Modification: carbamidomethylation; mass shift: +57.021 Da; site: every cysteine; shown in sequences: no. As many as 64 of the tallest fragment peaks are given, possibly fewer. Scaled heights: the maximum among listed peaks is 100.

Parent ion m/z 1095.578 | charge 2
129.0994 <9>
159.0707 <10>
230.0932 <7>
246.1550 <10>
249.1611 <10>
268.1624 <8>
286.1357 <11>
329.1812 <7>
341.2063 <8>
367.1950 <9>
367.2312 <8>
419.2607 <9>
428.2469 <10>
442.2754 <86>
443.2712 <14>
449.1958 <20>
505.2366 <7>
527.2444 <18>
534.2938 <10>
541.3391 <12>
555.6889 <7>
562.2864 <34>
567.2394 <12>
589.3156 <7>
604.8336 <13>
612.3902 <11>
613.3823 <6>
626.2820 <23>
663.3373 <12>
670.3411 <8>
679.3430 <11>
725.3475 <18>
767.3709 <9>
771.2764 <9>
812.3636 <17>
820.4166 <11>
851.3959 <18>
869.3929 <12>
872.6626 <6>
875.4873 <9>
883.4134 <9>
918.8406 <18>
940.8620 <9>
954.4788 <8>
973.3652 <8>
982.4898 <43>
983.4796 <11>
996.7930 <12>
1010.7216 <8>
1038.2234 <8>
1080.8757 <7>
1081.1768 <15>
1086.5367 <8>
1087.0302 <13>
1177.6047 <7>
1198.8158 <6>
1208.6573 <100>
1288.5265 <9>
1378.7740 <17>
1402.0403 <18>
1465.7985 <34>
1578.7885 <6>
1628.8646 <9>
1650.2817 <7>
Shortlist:
- AVDYLYSGIPEAAEVAVPVAR: confident
Modified residues: none
Theoretical neutral mass: 2189.1368 Da
Explained intensity: 54%
Bond coverage: 11 of 20
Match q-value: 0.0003
Precursor neutral mass: 2189.141 Da
Fragment matches: 1208.6573 -> y12, 442.2754 -> y4, 982.4898 -> b9, 1465.7985 -> y15, 562.2864 -> b5, 449.1958 -> b4, 725.3475 -> b6, 527.2444 -> internal YLYS, 851.3959 -> b8-H2O, 1378.7740 -> y14, 604.8336 -> y12(2+), 541.3391 -> y5, 869.3929 -> b8, 612.3902 -> y6, 286.1357 -> b3, 534.2938 -> a5, 246.1550 -> y2, 1628.8646 -> y16, 268.1624 -> internal GIP, 367.2312 -> internal VAVP, 1578.7885 -> b15

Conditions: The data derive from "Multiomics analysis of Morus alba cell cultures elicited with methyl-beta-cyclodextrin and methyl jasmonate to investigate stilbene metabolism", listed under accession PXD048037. In terms of species, the sample is from Morus alba. Recorded for this sample: material: suspension culture cells; extract: total protein, phenol extraction, tryptic digest; treatment: control (unelicited); time: 72 h. Digestion was done with trypsin. MS2 spectra: CID, acquired on 6550 iFunnel Q-TOF LC/MS.